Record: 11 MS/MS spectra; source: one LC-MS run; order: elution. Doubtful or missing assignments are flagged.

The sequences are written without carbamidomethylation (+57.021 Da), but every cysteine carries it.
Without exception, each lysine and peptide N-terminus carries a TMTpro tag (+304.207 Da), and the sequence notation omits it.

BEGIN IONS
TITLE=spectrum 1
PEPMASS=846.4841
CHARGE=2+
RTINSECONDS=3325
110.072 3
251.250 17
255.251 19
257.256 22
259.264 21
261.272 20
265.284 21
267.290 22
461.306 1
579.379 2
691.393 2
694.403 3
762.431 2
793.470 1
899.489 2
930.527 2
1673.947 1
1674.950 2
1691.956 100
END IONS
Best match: GVTEAHVDQK
Confidence in the match: 90%
Mods: only the fixed ones; Source protein: Glutamine amidotransferase like class 1 domain containing 3A (Gatd3, A0A8C2MM68); Location: 222-231; Species: Cricetulus griseus; Precursor neutral mass: 1690.954 Da
Annotation:
| m/z | ion |
|---|---|
| 110.07 | immonium H |
| 461.31 | b2 |
| 579.38 | y2 |
| 691.39 | b4 |
| 694.40 | y3 |
| 762.43 | b5 |
| 793.47 | y4 |
| 899.49 | b6 |
| 930.53 | y5 |
| 1691.96 | parent |

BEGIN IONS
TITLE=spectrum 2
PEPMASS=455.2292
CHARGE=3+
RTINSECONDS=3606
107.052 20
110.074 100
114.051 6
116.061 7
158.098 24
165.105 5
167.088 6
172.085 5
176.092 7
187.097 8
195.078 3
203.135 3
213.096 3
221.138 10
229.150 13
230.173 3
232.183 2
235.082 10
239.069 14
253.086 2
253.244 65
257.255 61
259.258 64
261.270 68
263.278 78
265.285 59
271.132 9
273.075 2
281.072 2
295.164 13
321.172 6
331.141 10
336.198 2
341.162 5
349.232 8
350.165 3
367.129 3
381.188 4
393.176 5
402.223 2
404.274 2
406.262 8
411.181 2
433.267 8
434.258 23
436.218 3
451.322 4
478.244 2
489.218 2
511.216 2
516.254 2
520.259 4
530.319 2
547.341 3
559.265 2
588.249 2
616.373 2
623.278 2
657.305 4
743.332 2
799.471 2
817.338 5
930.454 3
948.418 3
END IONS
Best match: EICHMVDR
Confidence in the match: 90%
Mods: only the fixed ones; Precursor neutral mass: 1362.666 Da
Annotation:
| m/z | ion |
|---|---|
| 110.07 | immonium H |
| 406.26 | a1 |
| 434.26 | b1 |
| 520.26 | y4 |
| 547.34 | b2 |
| 657.31 | y5 |
| 817.34 | y6 |

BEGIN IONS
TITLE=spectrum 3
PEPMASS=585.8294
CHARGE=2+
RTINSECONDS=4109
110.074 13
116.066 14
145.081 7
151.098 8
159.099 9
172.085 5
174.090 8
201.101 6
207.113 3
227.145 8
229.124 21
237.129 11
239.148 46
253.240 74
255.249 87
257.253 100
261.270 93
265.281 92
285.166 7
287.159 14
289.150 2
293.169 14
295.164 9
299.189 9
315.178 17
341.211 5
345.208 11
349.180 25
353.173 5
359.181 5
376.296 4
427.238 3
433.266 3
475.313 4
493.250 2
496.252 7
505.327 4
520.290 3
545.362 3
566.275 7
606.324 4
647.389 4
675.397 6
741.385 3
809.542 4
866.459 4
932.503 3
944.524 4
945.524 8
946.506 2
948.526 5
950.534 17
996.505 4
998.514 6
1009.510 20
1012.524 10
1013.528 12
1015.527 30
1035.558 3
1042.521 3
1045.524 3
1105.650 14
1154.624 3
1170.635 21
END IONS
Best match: VAAEFSSR
Confidence in the match: 90%
Mods: only the fixed ones; Precursor neutral mass: 1169.644 Da
Annotation:
| m/z | ion |
|---|---|
| 349.18 | y3 |
| 475.31 | b2 |
| 496.25 | y4 |
| 675.40 | b4 |

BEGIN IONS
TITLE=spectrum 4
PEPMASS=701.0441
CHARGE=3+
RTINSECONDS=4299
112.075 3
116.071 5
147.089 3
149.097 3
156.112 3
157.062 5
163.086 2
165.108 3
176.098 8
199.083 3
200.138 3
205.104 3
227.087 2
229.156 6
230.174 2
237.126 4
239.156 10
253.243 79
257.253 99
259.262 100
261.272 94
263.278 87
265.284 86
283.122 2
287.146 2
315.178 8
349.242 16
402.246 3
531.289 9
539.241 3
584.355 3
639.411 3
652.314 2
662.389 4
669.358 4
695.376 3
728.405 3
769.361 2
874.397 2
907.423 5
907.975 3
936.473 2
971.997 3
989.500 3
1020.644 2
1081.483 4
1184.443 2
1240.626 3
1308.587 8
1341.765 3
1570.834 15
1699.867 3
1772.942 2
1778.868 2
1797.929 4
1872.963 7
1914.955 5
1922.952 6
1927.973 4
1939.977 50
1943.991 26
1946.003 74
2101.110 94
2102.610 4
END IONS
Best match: GKPESSFNDENLR
Confidence in the match: 90%
Mods: only the fixed ones; Precursor neutral mass: 2100.110 Da
Annotation:
| m/z | ion |
|---|---|
| 402.25 | y3 |
| 531.29 | y4 |
| 662.39 | b7-H2O(2+) |
| 695.38 | parent-NH3(3+) |
| 728.41 | b8(2+) |
| 907.42 | y7 |
| 1020.64 | b4 |
| 1081.48 | y9 |
| 1341.77 | b7 |
| 1570.83 | b9 |
| 1699.87 | b10 |
| 2101.11 | parent |

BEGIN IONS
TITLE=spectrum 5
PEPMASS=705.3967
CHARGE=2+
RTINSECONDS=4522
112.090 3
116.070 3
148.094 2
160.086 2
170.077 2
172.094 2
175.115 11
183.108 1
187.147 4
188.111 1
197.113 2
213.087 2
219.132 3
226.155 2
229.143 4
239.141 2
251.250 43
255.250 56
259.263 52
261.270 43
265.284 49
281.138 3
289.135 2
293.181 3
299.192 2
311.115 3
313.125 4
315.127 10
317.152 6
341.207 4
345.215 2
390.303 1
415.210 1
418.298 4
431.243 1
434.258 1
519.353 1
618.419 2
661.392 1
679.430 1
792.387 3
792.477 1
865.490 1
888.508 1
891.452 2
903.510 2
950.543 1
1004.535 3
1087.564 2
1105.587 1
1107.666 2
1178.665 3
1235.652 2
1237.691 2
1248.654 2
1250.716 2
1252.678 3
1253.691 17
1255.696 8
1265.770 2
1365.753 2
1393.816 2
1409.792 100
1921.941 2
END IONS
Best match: TIVSSGTLGDR
Confidence in the match: 90%
Mods: only the fixed ones; Source protein: CCAAT/enhancer-binding protein zeta (Cebpz, G3HX93); Location: 236-246; Species: Cricetulus griseus; Precursor neutral mass: 1408.779 Da
Annotation:
| m/z | ion |
|---|---|
| 519.35 | b2 |
| 618.42 | b3 |
| 792.39 | y8 |
| 792.48 | b5 |
| 891.45 | y9 |
| 950.54 | b7 |
| 1004.54 | y10 |
| 1409.79 | parent |

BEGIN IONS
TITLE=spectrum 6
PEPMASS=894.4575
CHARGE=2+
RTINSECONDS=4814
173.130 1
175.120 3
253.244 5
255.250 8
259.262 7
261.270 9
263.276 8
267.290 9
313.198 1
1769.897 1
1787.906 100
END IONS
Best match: FSTVAGESGSADTVR
Confidence in the match: 60%
Precursor neutral mass: 1786.900 Da
Annotation:
| m/z | ion |
|---|---|
| 175.12 | y1 |
| 1787.91 | parent |

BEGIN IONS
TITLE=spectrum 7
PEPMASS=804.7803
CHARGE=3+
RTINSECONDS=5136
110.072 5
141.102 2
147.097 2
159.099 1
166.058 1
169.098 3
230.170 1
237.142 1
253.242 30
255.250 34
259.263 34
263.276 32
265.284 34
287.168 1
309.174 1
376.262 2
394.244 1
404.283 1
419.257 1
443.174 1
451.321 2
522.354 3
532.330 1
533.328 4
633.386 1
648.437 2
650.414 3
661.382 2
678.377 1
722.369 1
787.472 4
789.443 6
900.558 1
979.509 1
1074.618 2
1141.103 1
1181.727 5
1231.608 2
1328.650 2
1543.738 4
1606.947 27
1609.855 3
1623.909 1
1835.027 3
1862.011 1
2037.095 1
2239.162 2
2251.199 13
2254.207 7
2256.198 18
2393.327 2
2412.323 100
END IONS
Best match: ASDGSSVAPSREELLGTK
Confidence in the match: 90%
Mods: only the fixed ones; Precursor neutral mass: 2411.319 Da
Annotation:
| m/z | ion |
|---|---|
| 451.32 | y1 |
| 722.37 | b5 |
| 979.51 | b8 |
| 1835.03 | y15 |
| 2037.10 | y17 |

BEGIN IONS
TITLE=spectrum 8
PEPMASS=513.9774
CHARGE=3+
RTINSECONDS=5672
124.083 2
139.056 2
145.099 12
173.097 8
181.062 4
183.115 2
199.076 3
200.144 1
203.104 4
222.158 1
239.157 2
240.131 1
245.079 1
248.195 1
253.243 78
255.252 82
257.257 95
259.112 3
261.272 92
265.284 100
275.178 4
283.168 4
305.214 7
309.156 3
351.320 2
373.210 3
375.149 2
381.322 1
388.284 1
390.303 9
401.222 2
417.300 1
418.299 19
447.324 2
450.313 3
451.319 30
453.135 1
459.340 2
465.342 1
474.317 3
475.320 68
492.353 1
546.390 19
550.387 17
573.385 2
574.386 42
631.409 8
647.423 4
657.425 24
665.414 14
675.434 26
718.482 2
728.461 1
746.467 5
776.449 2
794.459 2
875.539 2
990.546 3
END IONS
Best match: LGVTAEDVK
Confidence in the match: 99%
Mods: only the fixed ones; Source protein: Malate dehydrogenase (Mdh1, G3HDQ2); Location: 171-179; Species: Cricetulus griseus; Precursor neutral mass: 1538.910 Da
Annotation:
| m/z | ion |
|---|---|
| 305.21 | cleaved tag |
| 390.30 | a1 |
| 418.30 | b1 |
| 447.32 | a2 |
| 451.32 | y1 |
| 475.32 | b2 |
| 546.39 | a3 |
| 550.39 | y2 |
| 574.39 | b3 |
| 657.43 | b4-H2O |
| 665.41 | y3 |
| 675.43 | b4 |
| 718.48 | a5 |
| 728.46 | b5-H2O |
| 746.47 | b5 |
| 776.45 | y4-H2O |
| 794.46 | y4 |
| 990.55 | b7 |

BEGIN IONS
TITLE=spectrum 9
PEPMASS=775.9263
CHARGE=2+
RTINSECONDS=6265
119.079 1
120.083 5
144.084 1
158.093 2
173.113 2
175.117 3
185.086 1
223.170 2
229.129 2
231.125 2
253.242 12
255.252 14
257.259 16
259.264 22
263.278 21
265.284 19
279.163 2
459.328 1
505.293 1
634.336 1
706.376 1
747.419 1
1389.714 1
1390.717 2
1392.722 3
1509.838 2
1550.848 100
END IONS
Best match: AEELSFVAGAPR
Confidence in the match: 90%
Mods: only the fixed ones; Precursor neutral mass: 1549.838 Da
Annotation:
| m/z | ion |
|---|---|
| 120.08 | immonium F |
| 158.09 | y1-NH3 |
| 175.12 | y1 |
| 505.29 | b2 |
| 634.34 | b3 |
| 747.42 | b4 |
| 1550.85 | parent |

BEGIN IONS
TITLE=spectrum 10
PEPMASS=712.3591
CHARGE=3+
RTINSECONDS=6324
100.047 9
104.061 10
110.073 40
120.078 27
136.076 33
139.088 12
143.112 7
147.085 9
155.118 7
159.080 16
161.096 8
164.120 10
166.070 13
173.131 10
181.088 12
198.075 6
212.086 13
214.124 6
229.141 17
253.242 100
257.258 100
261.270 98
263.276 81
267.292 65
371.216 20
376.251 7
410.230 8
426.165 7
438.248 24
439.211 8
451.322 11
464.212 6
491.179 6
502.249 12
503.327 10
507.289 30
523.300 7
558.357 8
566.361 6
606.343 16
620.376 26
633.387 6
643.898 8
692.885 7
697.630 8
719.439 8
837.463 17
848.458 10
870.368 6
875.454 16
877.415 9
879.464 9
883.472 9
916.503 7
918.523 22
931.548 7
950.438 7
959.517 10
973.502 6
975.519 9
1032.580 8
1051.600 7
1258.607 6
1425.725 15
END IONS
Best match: AMLPCPDYDTDTK
Confidence in the match: 90%
Mods: only the fixed ones; Precursor neutral mass: 2134.055 Da
Annotation:
| m/z | ion |
|---|---|
| 136.08 | immonium Y |
| 376.25 | b1 |
| 451.32 | y1 |
| 507.29 | b2 |
| 620.38 | b3 |
| 883.47 | y5 |
| 1258.61 | y8 |

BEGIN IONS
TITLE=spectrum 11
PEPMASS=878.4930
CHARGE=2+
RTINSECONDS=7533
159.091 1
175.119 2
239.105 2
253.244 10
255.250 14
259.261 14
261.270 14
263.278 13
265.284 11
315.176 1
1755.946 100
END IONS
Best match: DLINEAMDVK
Confidence in the match: 60%
Precursor neutral mass: 1754.971 Da
Annotation: none made

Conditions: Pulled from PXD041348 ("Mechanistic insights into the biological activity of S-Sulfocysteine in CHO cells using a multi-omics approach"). Organism of origin: Cricetulus griseus. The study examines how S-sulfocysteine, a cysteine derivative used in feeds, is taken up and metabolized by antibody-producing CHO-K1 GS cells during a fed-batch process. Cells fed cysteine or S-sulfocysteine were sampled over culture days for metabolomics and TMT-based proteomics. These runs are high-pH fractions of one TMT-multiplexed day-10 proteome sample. Conditions of this sample: run type: fraction series; strain: CHO-K1 GS; material: cells; extract: tryptic peptides, high pH reversed-phase fraction; fraction: fraction 2. Digested with trypsin. Analysis was carried out on timsTOF Pro.